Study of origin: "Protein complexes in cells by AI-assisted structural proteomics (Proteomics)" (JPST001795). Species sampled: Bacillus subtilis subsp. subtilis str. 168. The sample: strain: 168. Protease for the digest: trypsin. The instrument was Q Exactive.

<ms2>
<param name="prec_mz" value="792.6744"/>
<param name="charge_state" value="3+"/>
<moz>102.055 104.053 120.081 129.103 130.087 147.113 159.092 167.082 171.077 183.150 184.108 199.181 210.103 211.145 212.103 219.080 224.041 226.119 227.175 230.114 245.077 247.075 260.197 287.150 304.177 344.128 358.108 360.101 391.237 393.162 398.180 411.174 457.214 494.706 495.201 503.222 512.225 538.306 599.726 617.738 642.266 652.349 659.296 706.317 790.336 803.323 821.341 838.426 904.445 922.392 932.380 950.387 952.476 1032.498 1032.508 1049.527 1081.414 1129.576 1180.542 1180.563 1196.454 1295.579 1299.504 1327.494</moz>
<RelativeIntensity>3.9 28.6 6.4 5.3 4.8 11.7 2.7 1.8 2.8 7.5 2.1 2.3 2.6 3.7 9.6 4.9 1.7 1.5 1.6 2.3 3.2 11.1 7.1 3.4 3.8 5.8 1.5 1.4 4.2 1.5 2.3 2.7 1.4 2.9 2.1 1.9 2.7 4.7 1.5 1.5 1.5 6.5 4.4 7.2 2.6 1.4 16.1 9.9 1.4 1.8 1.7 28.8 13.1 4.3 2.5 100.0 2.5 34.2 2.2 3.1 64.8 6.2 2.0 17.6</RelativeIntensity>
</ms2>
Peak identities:
147.11: y1
260.20: y2
391.24: y3
538.31: y4
652.35: y5
838.43: y6
952.48: y7
1049.53: y8
1180.56: y9
1295.58: y10
304.18: b2
706.32: b6
821.34: b7
411.17: b7^2
950.39: b8
1196.45: b10
1327.49: b11
129.10: y1-18
130.09: y1-17
1032.50: y8-17
287.15: b2-17
932.38: b8-18
922.39: a8
1299.50: a11
184.11: int(PN-28)
212.10: int(PN)
219.08: int(MD-28)
245.08: int(DE)
247.08: int(MD)
344.13: int(DMP)
360.10: int(DDE)
393.16: int(NFM)
398.18: int(PNW)
512.23: int(PNWN)
659.30: int(PNWNF)
790.34: int(PNWNFM)
102.06: imm. E
104.05: imm. M
120.08: imm. F
159.09: imm. W
Match: FREGTDDEMDMPNWNFMLK
Posterior probability: 99%
Modified residues: none
Elemental formula: C103H150N26O33S3
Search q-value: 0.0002
Organism: Bacillus subtilis